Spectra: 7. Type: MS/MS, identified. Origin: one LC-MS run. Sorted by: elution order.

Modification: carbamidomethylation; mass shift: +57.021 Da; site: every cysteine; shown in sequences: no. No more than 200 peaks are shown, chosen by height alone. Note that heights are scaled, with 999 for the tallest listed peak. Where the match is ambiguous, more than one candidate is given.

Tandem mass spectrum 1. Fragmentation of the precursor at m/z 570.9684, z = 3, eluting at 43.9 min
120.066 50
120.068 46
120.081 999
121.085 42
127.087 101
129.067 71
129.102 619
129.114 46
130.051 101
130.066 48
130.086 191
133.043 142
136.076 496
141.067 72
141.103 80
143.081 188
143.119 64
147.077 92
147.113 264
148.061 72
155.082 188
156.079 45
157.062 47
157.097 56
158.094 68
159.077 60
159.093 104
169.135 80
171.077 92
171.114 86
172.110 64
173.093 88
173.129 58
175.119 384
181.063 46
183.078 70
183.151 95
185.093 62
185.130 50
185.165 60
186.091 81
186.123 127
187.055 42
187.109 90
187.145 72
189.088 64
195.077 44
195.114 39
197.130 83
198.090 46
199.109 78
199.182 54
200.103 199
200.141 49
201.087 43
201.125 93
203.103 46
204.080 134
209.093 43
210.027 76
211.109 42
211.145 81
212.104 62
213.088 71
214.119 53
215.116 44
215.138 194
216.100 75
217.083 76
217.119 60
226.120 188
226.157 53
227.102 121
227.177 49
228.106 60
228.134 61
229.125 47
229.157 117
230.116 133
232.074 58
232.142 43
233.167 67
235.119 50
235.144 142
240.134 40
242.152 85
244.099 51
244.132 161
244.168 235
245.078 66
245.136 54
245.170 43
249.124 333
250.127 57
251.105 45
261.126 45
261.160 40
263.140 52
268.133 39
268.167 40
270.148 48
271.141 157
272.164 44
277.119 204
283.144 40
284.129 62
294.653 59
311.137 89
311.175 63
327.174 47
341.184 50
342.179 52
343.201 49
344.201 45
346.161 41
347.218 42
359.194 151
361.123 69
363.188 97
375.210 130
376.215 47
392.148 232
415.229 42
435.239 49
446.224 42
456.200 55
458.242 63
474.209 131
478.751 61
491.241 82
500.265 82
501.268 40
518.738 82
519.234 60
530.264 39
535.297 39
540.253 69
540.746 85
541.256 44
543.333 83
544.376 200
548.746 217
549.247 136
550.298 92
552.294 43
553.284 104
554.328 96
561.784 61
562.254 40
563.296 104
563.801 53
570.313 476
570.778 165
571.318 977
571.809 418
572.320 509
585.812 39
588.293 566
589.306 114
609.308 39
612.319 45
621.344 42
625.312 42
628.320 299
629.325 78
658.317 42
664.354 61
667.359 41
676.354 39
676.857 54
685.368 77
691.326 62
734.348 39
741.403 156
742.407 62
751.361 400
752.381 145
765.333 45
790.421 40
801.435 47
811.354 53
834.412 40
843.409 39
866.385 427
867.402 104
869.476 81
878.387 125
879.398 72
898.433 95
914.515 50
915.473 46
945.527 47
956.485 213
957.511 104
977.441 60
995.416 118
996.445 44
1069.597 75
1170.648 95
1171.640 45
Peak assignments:
m/z 175.119: y1
m/z 500.265: y4
m/z 628.320: y6
m/z 741.403: y7
m/z 869.476: y8
m/z 435.239: y8++
m/z 956.485: y9
m/z 478.751: y9++
m/z 1069.597: y10
m/z 535.297: y10++
m/z 1170.648: y11
m/z 585.812: y11++
m/z 621.344: y12++
m/z 685.368: y13++
m/z 143.081: b2
m/z 271.141: b3
m/z 342.179: b4
m/z 158.094: y1-NH3
m/z 553.284: y5-H2O
m/z 676.354: y13-H2O++
m/z 676.857: y13-NH3++
m/z 129.114: R immonium
m/z 501.268: y4 M+1
m/z 629.325: y6 M+1
m/z 742.407: y7 M+1
Call: AAQAQATLSQLGAHTSR
P(correct): 90%
Measured neutral mass: 1709.883 Da
Apparently also in the isolation window: FEDYPQMGR (2+), giving y2 232.142, b2 277.119, b3 392.148, y4 491.241, y5 588.293, y6 751.361, y7 866.385

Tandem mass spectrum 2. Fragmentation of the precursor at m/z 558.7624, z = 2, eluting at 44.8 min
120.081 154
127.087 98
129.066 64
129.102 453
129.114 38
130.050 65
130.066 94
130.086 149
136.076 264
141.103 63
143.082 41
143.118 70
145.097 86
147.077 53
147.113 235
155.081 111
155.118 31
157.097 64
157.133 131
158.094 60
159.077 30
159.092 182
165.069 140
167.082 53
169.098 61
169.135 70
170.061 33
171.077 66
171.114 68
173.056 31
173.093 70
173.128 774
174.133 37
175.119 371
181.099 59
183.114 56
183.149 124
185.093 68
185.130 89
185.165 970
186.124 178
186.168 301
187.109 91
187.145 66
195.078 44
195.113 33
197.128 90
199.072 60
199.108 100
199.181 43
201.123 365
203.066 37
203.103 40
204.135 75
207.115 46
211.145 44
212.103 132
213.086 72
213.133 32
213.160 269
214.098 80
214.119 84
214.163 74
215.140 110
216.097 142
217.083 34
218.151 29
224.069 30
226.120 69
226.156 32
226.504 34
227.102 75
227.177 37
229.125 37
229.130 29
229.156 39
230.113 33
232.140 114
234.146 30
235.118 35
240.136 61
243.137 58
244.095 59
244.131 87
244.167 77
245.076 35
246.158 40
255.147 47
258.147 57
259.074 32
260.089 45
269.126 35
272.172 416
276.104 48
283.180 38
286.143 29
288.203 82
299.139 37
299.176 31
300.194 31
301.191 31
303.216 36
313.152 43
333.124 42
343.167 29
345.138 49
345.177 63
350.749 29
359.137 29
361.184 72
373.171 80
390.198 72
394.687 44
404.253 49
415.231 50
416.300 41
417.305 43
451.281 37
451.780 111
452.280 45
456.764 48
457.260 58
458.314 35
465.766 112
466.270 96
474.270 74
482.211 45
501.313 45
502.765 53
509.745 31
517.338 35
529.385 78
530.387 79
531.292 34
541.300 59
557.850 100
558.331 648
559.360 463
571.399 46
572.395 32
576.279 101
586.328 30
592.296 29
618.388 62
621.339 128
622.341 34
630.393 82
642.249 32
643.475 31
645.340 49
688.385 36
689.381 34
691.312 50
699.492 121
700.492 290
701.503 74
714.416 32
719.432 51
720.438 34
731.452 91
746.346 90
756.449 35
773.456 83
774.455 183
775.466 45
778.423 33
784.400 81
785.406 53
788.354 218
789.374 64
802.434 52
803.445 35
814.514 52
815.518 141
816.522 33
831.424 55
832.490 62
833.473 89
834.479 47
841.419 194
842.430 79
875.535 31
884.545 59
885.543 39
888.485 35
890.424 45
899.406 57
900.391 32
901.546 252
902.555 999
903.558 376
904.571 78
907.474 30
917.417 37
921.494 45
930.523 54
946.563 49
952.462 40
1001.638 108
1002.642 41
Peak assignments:
m/z 175.119: y1
m/z 232.140: y2
m/z 361.184: y3
m/z 474.270: y4
m/z 621.339: y5
m/z 784.400: y6
m/z 841.419: y7
m/z 276.104: b2
m/z 333.124: b3
m/z 158.094: y1-NH3
m/z 343.167: y3-H2O
m/z 229.125: y4-NH3++
m/z 952.462: y8-NH3
m/z 212.103: b2-CH4SO
m/z 259.074: b2-NH3
m/z 269.126: b3-CH4SO
m/z 120.081: F immonium
m/z 129.114: R immonium
m/z 136.076: Y immonium
m/z 622.341: y5 M+1
m/z 785.406: y6 M+1
m/z 842.430: y7 M+1
Call: M[+15.9949]QGYFIEGR
P(correct): 90%
Measured neutral mass: 1115.510 Da

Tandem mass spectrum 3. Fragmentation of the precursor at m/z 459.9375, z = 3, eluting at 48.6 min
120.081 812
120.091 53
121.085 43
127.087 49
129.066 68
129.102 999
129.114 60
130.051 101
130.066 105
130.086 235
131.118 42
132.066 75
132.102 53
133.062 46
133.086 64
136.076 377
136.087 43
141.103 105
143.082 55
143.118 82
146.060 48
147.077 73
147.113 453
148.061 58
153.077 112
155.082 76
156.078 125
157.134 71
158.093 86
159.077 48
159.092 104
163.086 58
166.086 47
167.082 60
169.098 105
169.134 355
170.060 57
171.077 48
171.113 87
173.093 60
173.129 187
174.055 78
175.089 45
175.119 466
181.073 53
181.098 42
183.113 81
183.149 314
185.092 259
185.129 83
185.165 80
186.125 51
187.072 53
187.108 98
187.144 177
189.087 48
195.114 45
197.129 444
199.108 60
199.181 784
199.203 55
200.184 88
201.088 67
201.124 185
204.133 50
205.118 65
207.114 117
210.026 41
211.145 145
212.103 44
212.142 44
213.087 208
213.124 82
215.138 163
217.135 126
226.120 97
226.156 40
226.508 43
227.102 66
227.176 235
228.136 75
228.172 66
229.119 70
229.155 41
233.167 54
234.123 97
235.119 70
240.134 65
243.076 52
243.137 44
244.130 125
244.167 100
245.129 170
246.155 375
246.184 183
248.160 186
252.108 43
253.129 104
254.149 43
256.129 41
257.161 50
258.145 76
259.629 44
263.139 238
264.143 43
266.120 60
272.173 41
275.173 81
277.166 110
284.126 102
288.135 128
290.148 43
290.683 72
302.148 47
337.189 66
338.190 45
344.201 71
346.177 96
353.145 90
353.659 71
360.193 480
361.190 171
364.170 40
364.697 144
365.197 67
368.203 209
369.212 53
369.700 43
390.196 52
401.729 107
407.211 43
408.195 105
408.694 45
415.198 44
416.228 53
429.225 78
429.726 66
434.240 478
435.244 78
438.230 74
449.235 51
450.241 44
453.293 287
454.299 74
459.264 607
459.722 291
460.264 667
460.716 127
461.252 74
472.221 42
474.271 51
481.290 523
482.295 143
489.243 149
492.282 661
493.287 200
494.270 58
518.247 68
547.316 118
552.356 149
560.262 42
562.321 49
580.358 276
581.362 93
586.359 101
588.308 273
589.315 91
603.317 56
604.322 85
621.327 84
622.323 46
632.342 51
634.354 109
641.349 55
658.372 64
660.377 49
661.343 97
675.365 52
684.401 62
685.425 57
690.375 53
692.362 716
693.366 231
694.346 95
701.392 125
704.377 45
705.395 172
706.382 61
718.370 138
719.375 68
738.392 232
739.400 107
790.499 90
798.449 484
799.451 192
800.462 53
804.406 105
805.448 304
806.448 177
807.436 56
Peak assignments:
m/z 175.119: y1
m/z 246.155: y2
m/z 361.190: y3
m/z 181.098: y3++
m/z 489.243: y4
m/z 245.129: y4++
m/z 588.308: y5
m/z 701.392: y6
m/z 798.449: y7
m/z 368.203: b3
m/z 481.290: b4
m/z 580.358: b5
m/z 290.683: b5++
m/z 790.499: b7
m/z 158.093: y1-NH3
m/z 472.221: y4-NH3
m/z 660.377: b6-NH3
m/z 129.114: a1
m/z 453.293: a4
m/z 454.299: a4 M+1
m/z 482.295: b4 M+1
m/z 581.362: b5 M+1
m/z 589.315: y5 M+1
m/z 799.451: y7 M+1
Call: RPNIVPIVQDAR
P(correct): 99%
Measured neutral mass: 1376.791 Da

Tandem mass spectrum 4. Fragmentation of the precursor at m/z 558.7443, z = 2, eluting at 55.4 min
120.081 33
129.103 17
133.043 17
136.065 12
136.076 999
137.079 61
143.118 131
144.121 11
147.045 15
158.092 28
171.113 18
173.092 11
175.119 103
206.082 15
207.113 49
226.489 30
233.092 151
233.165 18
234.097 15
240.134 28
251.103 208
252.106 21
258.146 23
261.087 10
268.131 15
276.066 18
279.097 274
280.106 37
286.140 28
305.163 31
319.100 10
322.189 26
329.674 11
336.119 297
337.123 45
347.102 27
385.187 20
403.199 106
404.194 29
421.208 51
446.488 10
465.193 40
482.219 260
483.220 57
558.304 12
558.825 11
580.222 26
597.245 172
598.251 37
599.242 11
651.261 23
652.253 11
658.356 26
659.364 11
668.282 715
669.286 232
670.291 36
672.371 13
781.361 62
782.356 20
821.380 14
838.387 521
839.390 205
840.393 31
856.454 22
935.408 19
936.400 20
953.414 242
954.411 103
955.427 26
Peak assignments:
m/z 175.119: y1
m/z 322.189: y2
m/z 482.219: y3
m/z 597.245: y4
m/z 668.282: y5
m/z 781.361: y6
m/z 838.387: y7
m/z 953.414: y8
m/z 279.097: b2
m/z 336.119: b3
m/z 158.092: y1-NH3
m/z 305.163: y2-NH3
m/z 465.193: y3-NH3
m/z 580.222: y4-NH3
m/z 651.261: y5-NH3
m/z 935.408: y8-H2O
m/z 261.087: b2-H2O
m/z 251.103: a2
m/z 143.118: GI-CO internal
m/z 171.113: GI internal
m/z 276.066: DC internal
m/z 286.140: DGI internal
m/z 347.102: ADC internal
m/z 120.081: F immonium
m/z 133.043: C(cam) immonium
m/z 136.076: Y immonium
m/z 137.079: Y immonium M+1
m/z 144.121: GI-CO internal M+1
m/z 252.106: a2 M+1
m/z 337.123: b3 M+1
m/z 483.220: y3 M+1
m/z 598.251: y4 M+1
m/z 669.286: y5 M+1
m/z 670.291: y5 M+2
m/z 839.390: y7 M+1
m/z 840.393: y7 M+2
m/z 954.411: y8 M+1
Call: YDGIADCFR
P(correct): 99%
Measured neutral mass: 1115.474 Da

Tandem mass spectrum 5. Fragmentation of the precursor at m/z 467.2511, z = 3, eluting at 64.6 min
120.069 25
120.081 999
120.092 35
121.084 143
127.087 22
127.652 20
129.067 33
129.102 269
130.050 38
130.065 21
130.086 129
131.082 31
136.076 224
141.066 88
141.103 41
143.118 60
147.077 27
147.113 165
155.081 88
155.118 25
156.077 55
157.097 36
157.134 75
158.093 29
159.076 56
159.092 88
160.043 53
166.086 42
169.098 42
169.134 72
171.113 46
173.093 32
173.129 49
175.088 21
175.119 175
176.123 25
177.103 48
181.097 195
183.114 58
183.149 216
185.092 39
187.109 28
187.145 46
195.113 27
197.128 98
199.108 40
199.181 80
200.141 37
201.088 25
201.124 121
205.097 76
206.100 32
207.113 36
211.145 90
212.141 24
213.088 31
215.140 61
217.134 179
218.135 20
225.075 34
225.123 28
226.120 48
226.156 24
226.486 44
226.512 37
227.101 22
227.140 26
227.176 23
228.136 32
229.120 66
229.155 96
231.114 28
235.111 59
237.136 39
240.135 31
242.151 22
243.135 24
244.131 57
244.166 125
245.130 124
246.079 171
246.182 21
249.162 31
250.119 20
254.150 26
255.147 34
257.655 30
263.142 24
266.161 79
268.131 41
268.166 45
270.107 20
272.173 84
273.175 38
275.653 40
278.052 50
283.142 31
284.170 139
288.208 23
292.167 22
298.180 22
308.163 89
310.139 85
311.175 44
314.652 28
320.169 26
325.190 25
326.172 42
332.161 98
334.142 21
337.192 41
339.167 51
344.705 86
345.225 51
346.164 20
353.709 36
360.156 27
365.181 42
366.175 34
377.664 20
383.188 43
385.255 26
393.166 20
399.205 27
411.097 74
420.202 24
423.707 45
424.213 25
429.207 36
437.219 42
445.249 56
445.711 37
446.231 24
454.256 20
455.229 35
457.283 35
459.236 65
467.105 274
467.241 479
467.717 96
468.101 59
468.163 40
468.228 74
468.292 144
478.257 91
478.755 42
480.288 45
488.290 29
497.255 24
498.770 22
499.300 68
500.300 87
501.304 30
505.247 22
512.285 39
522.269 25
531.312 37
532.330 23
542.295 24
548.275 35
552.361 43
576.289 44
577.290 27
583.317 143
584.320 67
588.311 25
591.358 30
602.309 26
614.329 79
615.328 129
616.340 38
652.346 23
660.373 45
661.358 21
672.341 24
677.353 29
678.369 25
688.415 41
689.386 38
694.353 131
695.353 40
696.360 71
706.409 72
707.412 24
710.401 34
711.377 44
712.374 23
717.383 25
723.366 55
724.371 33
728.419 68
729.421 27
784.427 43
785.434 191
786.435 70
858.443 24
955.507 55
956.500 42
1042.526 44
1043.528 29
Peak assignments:
m/z 147.113: y1
m/z 284.170: y2
m/z 512.285: y4
m/z 583.317: y5
m/z 292.167: y5++
m/z 711.377: y6
m/z 858.443: y7
m/z 955.507: y8
m/z 478.257: y8++
m/z 1042.526: y9
m/z 211.145: b2
m/z 445.249: b4
m/z 542.295: b5
m/z 129.102: y1-H2O
m/z 130.086: y1-NH3
m/z 266.161: y2-H2O
m/z 694.353: y6-NH3
m/z 183.149: a2
m/z 332.161: PFS internal
m/z 366.175: EVH internal
m/z 672.341: PFQAEV internal
m/z 120.081: F immonium
m/z 121.084: F immonium M+1
m/z 478.755: y8++ M+1
m/z 584.320: y5 M+1
m/z 695.353: y6-NH3 M+1
m/z 712.374: y6 M+1
m/z 1043.528: y9 M+1
Call: IPFSPFQAEVHK
P(correct): 99%
Measured neutral mass: 1398.731 Da

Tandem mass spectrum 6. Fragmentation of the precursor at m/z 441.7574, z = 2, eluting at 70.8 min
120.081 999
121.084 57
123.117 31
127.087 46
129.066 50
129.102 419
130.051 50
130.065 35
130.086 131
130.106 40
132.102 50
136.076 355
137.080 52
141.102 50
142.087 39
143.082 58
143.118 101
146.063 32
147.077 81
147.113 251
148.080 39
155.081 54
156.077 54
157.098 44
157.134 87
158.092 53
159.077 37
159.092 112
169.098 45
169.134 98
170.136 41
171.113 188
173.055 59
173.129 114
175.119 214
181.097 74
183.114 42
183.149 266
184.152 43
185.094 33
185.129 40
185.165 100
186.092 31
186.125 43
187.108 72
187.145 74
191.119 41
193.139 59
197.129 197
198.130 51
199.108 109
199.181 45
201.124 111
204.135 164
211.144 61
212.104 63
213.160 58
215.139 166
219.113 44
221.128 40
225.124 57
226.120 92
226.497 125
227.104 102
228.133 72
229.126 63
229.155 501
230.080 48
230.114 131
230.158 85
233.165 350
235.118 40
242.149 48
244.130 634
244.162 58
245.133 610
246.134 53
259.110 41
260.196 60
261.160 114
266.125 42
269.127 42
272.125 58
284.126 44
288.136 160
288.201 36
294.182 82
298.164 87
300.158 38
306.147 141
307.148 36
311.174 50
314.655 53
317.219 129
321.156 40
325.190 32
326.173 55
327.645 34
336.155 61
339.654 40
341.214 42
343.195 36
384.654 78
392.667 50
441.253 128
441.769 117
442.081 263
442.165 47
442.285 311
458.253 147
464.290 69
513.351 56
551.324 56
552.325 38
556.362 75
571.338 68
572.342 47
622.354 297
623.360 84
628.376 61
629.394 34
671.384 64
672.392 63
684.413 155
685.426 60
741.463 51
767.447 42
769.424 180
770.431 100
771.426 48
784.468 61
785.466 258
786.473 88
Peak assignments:
m/z 147.113: y1
m/z 204.135: y2
m/z 317.219: y3
m/z 464.290: y4
m/z 551.324: y5
m/z 622.354: y6
m/z 769.424: y7
m/z 261.160: b2
m/z 129.102: y1-H2O
m/z 130.086: y1-NH3
m/z 186.125: y2-H2O
m/z 187.108: y2-NH3
m/z 233.165: a2
m/z 288.136: FAS-H2O internal
m/z 306.147: FAS internal
m/z 120.081: F immonium
m/z 121.084: F immonium M+1
m/z 307.148: FAS internal M+1
m/z 552.325: y5 M+1
m/z 623.360: y6 M+1
m/z 770.431: y7 M+1
Call: IFASFLGK
P(correct): 99%
Measured neutral mass: 881.500 Da

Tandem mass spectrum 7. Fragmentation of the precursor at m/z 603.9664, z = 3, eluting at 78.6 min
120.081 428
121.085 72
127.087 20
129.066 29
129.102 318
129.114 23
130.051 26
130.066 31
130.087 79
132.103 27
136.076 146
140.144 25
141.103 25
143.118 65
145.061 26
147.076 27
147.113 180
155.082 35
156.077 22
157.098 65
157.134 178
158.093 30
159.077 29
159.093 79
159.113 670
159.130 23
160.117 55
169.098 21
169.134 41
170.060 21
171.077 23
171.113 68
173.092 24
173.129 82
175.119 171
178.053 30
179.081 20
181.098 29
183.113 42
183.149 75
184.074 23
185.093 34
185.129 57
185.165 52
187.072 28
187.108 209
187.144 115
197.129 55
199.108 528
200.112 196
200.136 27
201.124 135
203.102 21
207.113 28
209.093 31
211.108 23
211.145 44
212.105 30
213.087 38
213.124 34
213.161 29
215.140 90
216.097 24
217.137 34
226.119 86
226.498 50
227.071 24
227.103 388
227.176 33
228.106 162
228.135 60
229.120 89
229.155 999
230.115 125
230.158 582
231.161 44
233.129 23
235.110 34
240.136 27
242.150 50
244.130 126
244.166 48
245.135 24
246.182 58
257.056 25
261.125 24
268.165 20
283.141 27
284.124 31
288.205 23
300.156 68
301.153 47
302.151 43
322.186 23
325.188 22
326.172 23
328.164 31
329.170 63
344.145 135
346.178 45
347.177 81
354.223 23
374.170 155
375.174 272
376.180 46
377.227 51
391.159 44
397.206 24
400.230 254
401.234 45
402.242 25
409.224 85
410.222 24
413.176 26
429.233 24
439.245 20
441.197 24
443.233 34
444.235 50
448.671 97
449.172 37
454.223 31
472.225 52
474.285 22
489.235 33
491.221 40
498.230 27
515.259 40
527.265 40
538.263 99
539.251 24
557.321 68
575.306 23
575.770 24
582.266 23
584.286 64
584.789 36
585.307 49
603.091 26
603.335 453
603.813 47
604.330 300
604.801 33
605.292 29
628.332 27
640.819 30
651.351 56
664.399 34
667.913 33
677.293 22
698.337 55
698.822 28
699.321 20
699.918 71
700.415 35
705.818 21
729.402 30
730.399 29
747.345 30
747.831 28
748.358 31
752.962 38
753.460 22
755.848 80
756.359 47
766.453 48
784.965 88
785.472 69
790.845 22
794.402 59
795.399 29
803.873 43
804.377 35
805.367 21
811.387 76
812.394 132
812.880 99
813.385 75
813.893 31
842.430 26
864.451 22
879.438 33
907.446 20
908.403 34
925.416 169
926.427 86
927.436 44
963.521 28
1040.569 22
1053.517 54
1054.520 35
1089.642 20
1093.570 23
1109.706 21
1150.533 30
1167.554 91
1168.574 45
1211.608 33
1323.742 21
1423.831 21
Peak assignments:
m/z 175.119: y1
m/z 322.186: y2
m/z 409.224: y3
m/z 538.263: y4
m/z 651.351: y5
m/z 326.172: y5++
m/z 811.387: y6
m/z 925.416: y7
m/z 1053.517: y8
m/z 527.265: y8++
m/z 1167.554: y9
m/z 584.286: y9++
m/z 640.819: y10++
m/z 698.337: y11++
m/z 755.848: y12++
m/z 812.394: y13++
m/z 187.108: b2
m/z 443.233: b8++
m/z 158.093: y1-NH3
m/z 261.125: y4-NH3++
m/z 908.403: y7-NH3
m/z 1150.533: y9-NH3
m/z 575.770: y9-NH3++
m/z 747.345: y12-NH3++
m/z 803.873: y13-NH3++
m/z 169.098: b2-H2O
m/z 397.206: b4-H2O
m/z 159.113: a2
m/z 344.145: LDD internal
m/z 120.081: F immonium
m/z 129.114: R immonium
m/z 121.085: F immonium M+1
m/z 160.117: a2 M+1
m/z 584.789: y9++ M+1
m/z 804.377: y13-NH3++ M+1
m/z 926.427: y7 M+1
m/z 927.436: y7 M+2
m/z 1054.520: y8 M+1
Call: SVLDDINKNCLESFR
P(correct): 99%
Measured neutral mass: 1808.877 Da

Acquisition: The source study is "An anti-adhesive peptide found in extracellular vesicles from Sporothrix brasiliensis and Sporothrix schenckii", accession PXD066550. The sample under study is from Sporothrix sp. The protease here was trypsin. Fragment spectra were generated by HCD and measured on Orbitrap Exploris 480.